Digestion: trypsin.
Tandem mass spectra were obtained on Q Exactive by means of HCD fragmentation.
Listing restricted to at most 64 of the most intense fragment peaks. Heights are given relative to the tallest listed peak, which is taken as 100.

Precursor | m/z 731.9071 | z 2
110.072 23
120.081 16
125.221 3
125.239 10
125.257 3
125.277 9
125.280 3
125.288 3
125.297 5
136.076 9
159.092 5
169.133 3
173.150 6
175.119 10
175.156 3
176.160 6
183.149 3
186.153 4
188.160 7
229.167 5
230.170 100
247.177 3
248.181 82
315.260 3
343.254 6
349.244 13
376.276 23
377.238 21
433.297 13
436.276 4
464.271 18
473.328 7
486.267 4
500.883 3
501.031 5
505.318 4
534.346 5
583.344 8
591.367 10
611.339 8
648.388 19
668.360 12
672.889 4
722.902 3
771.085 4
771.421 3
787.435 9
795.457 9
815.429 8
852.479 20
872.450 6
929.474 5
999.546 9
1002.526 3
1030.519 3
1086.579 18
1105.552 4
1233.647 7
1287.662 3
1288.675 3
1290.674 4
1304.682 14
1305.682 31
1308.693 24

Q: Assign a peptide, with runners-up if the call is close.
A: (tmt)-FSFGFGGTGK(tmt)
Assignment confidence: 99%

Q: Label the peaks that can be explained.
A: {"cleaved tag": 230.170, "y1": 376.276, "b1": 377.238, "y7": 852.479, "y5": 648.388, "y9": 1086.579, "b2": 464.271, "immonium F": 120.081, "a1": 349.244, "y2": 433.297, "b4": 668.360, "y4": 591.367, "y6": 795.457, "y8": 999.546, "a5": 787.435, "b5": 815.429, "a3": 583.344, "b3": 611.339, "b6": 872.450, "y3": 534.346, "b7": 929.474, "a2": 436.276, "a8": 1002.526, "precursor-H2O 2+": 722.902, "b8": 1030.519}

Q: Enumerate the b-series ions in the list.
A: b1, b2, b3, b4, b5, b6, b7 and b8.

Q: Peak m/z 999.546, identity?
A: m/z 999.546 is y8: the last 8 residues (FGFGGTGK), charge 1+.